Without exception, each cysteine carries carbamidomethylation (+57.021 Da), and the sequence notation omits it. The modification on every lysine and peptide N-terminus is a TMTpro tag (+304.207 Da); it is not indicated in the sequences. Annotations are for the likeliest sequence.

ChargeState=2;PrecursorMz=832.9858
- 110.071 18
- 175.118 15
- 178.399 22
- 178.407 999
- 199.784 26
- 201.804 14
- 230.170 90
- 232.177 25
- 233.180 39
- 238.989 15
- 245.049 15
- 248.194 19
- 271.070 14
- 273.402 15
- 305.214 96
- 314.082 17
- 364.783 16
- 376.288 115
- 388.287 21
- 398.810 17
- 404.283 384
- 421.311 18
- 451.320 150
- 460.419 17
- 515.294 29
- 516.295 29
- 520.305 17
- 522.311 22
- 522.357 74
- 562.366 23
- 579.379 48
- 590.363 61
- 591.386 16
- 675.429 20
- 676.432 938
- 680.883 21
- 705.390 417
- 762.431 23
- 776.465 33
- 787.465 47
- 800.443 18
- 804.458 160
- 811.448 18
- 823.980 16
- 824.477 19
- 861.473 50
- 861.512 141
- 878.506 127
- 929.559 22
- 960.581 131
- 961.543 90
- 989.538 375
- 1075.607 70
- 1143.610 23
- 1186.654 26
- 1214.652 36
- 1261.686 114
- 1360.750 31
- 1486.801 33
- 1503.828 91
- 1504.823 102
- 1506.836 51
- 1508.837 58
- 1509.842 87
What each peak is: 451.320 (y1), 522.357 (y2), 579.379 (y3), 676.432 (y4), 861.512 (y6), 960.581 (y7), 1075.607 (y8), 1261.686 (y9), 404.283 (b1), 590.363 (b2), 705.390 (b3), 804.458 (b4), 861.473 (b5), 989.538 (b6), 1143.610 (b8), 1214.652 (b9), 787.465 (y5-NH3), 376.288 (a1), 562.366 (a2), 776.465 (a4), 961.543 (a6), 1186.654 (a9), 823.980 (precursor-H2O^2+), 824.477 (precursor-NH3^2+), 305.214 (tag ion)
First choice: VWDVGQPGAK [0.99]
Mods: only the fixed ones; Mass error: +1.7 ppm; Share of listed intensity explained: 62%; Backbone bonds with an ion: 9 of 9; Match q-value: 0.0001; Species: Homo sapiens; Residues whose order the peaks leave open: none

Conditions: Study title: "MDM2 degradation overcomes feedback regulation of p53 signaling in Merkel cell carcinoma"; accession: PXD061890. This sample is of Homo sapiens origin. Protein digestion was performed with trypsin. Data were collected with HCD fragmentation on Orbitrap Fusion Lumos.